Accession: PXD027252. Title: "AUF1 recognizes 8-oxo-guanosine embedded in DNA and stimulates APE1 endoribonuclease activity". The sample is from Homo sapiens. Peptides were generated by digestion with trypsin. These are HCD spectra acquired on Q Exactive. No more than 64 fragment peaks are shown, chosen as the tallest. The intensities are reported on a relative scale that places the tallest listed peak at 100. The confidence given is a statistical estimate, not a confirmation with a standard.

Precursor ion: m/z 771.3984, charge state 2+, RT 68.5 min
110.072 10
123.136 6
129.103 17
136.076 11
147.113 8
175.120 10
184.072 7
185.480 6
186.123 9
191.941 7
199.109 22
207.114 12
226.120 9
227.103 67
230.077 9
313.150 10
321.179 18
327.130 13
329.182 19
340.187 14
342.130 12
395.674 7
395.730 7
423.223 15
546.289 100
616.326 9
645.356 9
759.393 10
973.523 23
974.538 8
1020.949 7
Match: NDPEITINVPQSSK (99%)
Modified residues: none
Theoretical neutral mass: 1540.7733 Da
Error: +5.8 ppm
Explained intensity: 53%
Bond coverage: 8 of 13
Organism: Homo sapiens
Observed mass: 1540.782 Da
Interpreted peaks: 129.103 = y1-H2O, 147.113 = y1, 230.077 = b2, 313.150 = PQS internal, 321.179 = y3, 327.130 = b3, 329.182 = TIN internal, 340.187 = PEI internal, 342.130 = DPE internal, 546.289 = y5, 645.356 = y6, 759.393 = y7, 973.523 = y9